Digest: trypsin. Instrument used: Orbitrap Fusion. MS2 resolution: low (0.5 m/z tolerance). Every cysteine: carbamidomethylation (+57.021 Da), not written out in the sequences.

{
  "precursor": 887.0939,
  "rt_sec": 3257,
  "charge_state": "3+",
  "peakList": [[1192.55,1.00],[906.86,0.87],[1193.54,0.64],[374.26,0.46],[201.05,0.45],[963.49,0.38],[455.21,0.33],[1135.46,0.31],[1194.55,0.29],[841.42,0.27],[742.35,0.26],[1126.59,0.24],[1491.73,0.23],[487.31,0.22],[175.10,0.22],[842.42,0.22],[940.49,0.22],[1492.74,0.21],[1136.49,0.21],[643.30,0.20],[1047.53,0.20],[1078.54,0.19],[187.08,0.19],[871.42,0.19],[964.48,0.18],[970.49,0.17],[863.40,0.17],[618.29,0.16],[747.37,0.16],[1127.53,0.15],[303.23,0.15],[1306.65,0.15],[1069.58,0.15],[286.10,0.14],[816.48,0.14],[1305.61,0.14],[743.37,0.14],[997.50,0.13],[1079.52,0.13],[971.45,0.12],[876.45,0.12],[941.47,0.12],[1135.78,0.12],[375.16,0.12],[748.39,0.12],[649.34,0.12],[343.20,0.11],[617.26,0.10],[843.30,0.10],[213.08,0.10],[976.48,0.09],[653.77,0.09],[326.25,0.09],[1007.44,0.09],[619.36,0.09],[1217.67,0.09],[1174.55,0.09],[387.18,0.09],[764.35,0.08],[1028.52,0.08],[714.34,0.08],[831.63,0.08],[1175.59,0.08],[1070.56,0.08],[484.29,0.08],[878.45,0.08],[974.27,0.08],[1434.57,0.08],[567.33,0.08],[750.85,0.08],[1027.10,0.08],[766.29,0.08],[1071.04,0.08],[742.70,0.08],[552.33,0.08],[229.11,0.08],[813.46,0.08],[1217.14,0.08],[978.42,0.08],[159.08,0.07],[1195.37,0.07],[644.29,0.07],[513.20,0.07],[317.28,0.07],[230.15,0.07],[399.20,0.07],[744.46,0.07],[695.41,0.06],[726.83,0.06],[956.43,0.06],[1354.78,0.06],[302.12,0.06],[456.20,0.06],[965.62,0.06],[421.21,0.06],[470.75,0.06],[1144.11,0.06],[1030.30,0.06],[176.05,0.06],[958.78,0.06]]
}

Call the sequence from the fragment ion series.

For precursor m/z 887.0939 and charge 3+: neutral mass 2658.260 Da.

y series from the C-terminal end, starting value H2O + H+ (19.018):
y1 175.10: +156.08 = R
y2 303.23: +128.13 = K/Q
y3 374.26: +71.03 = A
y4 487.31: +113.05 = L/I
y5 618.29: +130.98 = M
y6 747.37: +129.08 = E
y7 876.45: +129.08 = E
y8 963.49: +87.04 = S
y9 1078.54: +115.05 = D
y10 1135.46: +56.92 = G
y11 1192.55: +57.09 = G
y12 1305.61: +113.06 = L/I
y13 1434.57: +128.96 = E
y14 1491.73: +57.16 = G
From: last y ion; to: whole peptide (MH+); difference: 1167.54 = an unresolved gap

Reading from the N-terminal end, the b series starts at a proton (1.007):
b2 229.11: +228.10 = a gap consistent with D + L/I, or E + V, or M + P, or N + N
b3 326.25: +97.14 = P
b ion 871.42: +545.17 = an unresolved gap
b ion 970.49: +99.07 = V
b ion 1069.58: +99.09 = V
b ion 1354.78: +285.20 = a gap consistent with E + R, or V + W

Given the precursor mass, the b ion at 1069.58 and the y ion at 1491.73 break bonds that are 98.96 apart: V

That gives [228.10]P[545.17]VVVGELGGDSEEMLA(K/Q)R; these steps do not settle the rest. L is written for L/I.

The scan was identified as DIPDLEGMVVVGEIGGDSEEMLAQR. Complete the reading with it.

DI weighs 228.111, for the gap of 228.10.
DLEGM weighs 545.216, for the gap of 545.17.
The whole peptide comes to 2658.252 Da, against 2658.260 measured.

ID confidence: 98%
Assignments: 175.10 y(1), 201.05 a(2), 229.11 b(2), 303.23 y(2), 326.25 b(3), 374.26 y(3), 375.16 y(3) isotope, 487.31 y(4), 618.29 y(5), 747.37 y(6), 871.42 b(8), 876.45 y(7), 963.49 y(8), 964.48 y(8) isotope, 970.49 b(9), 971.45 b(9) isotope, 1069.58 b(10), 1070.56 b(10) isotope, 1078.54 y(9), 1079.52 y(9) isotope, 1135.46 y(10), 1174.55 y(11)-H2O, 1192.55 y(11), 1193.54 y(11) isotope, 1305.61 y(12), 1354.78 b(13), 1434.57 y(13), 1491.73 y(14), 1492.74 y(14) isotope